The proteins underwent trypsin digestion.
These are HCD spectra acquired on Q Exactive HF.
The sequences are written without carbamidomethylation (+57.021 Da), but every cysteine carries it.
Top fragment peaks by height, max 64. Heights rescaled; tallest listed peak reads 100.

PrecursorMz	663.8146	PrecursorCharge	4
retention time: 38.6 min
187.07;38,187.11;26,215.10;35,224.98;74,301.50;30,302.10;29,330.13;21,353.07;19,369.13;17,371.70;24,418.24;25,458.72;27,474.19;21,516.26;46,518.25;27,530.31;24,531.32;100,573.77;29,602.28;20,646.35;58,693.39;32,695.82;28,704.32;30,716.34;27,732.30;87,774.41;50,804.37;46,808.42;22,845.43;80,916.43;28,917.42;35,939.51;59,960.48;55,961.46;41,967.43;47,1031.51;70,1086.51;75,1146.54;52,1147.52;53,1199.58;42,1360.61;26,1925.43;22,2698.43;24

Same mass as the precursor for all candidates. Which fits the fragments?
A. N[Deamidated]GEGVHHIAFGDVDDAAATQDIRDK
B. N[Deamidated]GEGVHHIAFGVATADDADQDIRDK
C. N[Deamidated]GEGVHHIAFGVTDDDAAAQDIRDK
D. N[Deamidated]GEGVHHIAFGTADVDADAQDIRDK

Option D, N[Deamidated]GEGVHHIAFGTADVDADAQDIRDK.

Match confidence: 0.98
Explained peaks:
m/z 187.07: int GE
m/z 187.11: int DV-CO
m/z 215.10: int DV
m/z 302.10: b3
m/z 418.24: y3
m/z 458.72: b9++
m/z 516.26: y9++
m/z 531.32: y4
m/z 573.77: y10++
m/z 602.28: b12-H2O++
m/z 646.35: y5
m/z 704.32: b14++
m/z 716.34: y13++
m/z 732.30: b7
m/z 774.41: y6
m/z 845.43: y7
m/z 916.43: b9
m/z 960.48: y8
m/z 1031.51: y9
m/z 1146.54: y10
m/z 1360.61: y12